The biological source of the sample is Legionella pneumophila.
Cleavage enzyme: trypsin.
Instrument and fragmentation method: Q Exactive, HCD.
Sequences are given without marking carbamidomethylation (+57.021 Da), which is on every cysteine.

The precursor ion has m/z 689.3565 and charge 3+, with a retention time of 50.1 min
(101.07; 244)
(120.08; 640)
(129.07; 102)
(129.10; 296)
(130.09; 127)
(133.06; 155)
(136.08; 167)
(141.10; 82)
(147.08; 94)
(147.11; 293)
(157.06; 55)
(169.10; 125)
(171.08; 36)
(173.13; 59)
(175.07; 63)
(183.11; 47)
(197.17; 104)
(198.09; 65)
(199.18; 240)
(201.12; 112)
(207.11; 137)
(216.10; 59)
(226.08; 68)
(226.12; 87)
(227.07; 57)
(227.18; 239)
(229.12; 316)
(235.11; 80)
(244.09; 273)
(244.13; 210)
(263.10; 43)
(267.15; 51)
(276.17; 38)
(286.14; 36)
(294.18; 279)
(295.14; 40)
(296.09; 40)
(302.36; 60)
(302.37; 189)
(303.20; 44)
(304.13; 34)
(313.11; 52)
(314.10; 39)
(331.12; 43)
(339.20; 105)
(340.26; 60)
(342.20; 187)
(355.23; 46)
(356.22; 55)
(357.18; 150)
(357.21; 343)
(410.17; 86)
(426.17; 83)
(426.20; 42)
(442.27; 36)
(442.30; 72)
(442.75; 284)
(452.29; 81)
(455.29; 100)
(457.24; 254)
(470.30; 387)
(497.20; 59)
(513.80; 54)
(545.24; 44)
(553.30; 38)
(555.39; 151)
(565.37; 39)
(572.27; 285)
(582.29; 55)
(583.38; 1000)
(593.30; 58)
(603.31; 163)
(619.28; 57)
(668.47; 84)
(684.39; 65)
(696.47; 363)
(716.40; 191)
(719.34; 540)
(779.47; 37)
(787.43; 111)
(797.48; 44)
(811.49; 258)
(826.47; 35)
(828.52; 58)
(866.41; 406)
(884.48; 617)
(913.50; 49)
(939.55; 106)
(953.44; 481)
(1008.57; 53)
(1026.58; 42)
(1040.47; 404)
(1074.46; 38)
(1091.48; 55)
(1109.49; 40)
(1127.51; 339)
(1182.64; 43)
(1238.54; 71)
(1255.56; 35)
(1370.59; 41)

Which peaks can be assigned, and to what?
147.11 [y1 +K], 294.18 [y2 +F], 457.24 [y3 +Y], 572.27 [y4 +D], 719.34 [y5 +F], 866.41 [y6 +F], 953.44 [y7 +S], 1040.47 [y8 +S], 1127.51 [y9 +S], 1255.56 [y10 +Q], 1370.59 [y11 +D], 244.13 [b2 +KD], 357.21 [b3 +I], 470.30 [b4 +L], 583.38 [b5 +I], 696.47 [b6 +L], 811.49 [b7 +D], 939.55 [b8 +Q], 1026.58 [b9 +S], 513.80 [b9(2+)], 129.10 [y1-18], 130.09 [y1-17], 276.17 [y2-18], 1109.49 [y9-18], 1238.54 [y10-17], 619.28 [y10-18(2+)], 226.12 [b2-18], 339.20 [b3-18], 452.29 [b4-18], 565.37 [b5-18], 1008.57 [b9-18], 1182.64 [b11-18], 442.30 [a4], 555.39 [a5], 668.47 [a6], 147.08 [int. SS-28], 157.06 [int. SS-18], 175.07 [int. SS], 198.09 [int. QS-18], 201.12 [int. DI-28], 207.11 [int. SF-28], 216.10 [int. QS], 229.12 [int. DI], 235.11 [int. SF], 244.09 [int. DQ], 263.10 [int. FD], 267.15 [int. FF-28], 295.14 [int. FF], 313.11 [int. DQS-18], 331.12 [int. DQS], 340.26 [int. ILI], 342.20 [int. DIL], 357.18 [int. LDQ], 410.17 [int. FFD], 426.17 [int. FDY], 455.29 [int. DILI], 497.20 [int. SFFD], 101.07 [imm Q], 120.08 [imm F], 136.08 [imm Y]

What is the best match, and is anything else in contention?
1. KDILILDQSSSFFDYFK [confident]
Another precursor seems to contribute: LIQIQSLIDGVPALGQDGVK (3+, m/z 688.73): 227.18 [b2], 303.20 [y3], 355.23 [b3], 603.31 [y6], 716.40 [y7], 787.43 [y8], 884.48 [y9]